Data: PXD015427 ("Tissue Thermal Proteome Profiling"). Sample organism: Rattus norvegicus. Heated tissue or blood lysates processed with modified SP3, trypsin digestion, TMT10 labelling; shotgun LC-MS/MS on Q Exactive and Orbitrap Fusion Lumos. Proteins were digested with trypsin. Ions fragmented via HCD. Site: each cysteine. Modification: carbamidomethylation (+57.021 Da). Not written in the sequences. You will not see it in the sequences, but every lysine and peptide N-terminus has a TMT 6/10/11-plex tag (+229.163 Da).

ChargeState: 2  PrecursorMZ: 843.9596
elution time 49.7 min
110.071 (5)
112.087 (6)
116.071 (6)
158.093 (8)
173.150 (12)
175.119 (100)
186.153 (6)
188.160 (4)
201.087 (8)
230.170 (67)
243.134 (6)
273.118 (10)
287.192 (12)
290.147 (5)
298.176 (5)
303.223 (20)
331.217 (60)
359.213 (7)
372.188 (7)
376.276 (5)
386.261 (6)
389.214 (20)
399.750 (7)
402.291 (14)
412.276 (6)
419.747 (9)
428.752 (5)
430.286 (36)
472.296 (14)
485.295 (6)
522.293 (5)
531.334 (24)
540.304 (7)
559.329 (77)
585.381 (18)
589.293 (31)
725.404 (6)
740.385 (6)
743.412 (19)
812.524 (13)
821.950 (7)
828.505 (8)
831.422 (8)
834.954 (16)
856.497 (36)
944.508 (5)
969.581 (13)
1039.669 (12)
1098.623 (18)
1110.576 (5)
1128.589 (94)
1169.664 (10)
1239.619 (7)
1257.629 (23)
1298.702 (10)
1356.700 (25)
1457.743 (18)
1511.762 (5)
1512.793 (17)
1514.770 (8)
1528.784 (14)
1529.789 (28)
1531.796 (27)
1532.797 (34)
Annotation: 112.087 [R-NH3 immonium], 158.093 [y1-NH3], 175.119 [y1], 201.087 [internal-EA], 230.170 [cleaved tag], 243.134 [internal-LE], 273.118 [y2-NH3], 290.147 [y2], 298.176 [internal-PSL], 303.223 [a1], 331.217 [b1], 372.188 [y3-NH3], 389.214 [y3], 402.291 [a2], 412.276 [b2-H2O], 430.286 [b2], 531.334 [a3], 540.304 [internal-PSLLE], 559.329 [b3], 589.293 [y5], 725.404 [b5-H2O], 743.412 [b5], 828.505 [a6], 831.422 [y7], 834.954 [p-H2O++], 856.497 [b6], 944.508 [y8], 969.581 [b7], 1098.623 [b8], 1110.576 [y10-H2O], 1128.589 [y10], 1169.664 [b9], 1239.619 [y11-H2O], 1257.629 [y11], 1298.702 [b10], 1356.700 [y12], 1512.793 [b12]
Peptide candidates:
* TVEPSLLEAEVDR (99%)
Modifications: only the fixed ones | Elemental formula: C70[13C]4H124N17[15N]O26 | Monoisotopic mass: 1685.9039 Da | Intensity explained: 74% | Cleavages seen: 11 of 12 | Neutral mass: 1685.905 Da | Residues the ladder does not order: P4-S5